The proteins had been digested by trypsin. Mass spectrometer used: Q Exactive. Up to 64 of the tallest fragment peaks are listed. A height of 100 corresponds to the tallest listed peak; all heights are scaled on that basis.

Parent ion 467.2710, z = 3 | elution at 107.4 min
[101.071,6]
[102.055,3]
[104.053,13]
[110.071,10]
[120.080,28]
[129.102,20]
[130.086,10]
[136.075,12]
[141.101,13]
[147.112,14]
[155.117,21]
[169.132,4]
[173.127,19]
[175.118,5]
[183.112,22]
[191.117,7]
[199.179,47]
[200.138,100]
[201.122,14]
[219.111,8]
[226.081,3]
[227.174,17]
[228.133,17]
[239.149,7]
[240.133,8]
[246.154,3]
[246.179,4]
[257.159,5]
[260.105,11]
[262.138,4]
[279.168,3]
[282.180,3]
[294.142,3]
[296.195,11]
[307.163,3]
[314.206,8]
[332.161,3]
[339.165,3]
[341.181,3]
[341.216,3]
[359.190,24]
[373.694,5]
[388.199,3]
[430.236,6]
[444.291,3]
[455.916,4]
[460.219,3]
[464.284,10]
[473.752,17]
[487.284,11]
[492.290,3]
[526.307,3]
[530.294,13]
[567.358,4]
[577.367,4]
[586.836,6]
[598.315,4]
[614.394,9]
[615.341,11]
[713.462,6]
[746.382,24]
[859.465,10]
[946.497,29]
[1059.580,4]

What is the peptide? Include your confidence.
NILLSLMQKPDK (99%)

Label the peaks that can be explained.
147.112 is y1 | 262.138 is y2 | 359.190 is y3 | 487.284 is y4 | 615.341 is y5 | 746.382 is y6 | 373.694 is y6^2+ | 859.465 is y7 | 430.236 is y7^2+ | 946.497 is y8 | 473.752 is y8^2+ | 1059.580 is y9 | 530.294 is y9^2+ | 586.836 is y10^2+ | 228.133 is b2 | 341.216 is b3 | 129.102 is y1-H2O | 130.086 is y1-NH3 | 341.181 is y3-H2O | 598.315 is y5-NH3 | 200.138 is a2 | 173.127 is internal-LS-CO | 183.112 is internal-LS-H2O | 199.179 is internal-IL-CO | 201.122 is internal-LS | 227.174 is internal-IL | 257.159 is internal-QK | 260.105 is internal-MQ | 296.195 is internal-LLS-H2O | 314.206 is internal-LLS | 332.161 is internal-SLM | 388.199 is internal-MQK | 460.219 is internal-SLMQ | 101.071 is imm(Q) | 104.053 is imm(M)

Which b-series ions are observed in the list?
b2 and b3.

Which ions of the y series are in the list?
y1, y2, y3, y4, y5, y6, y7, y8, y9 and y10.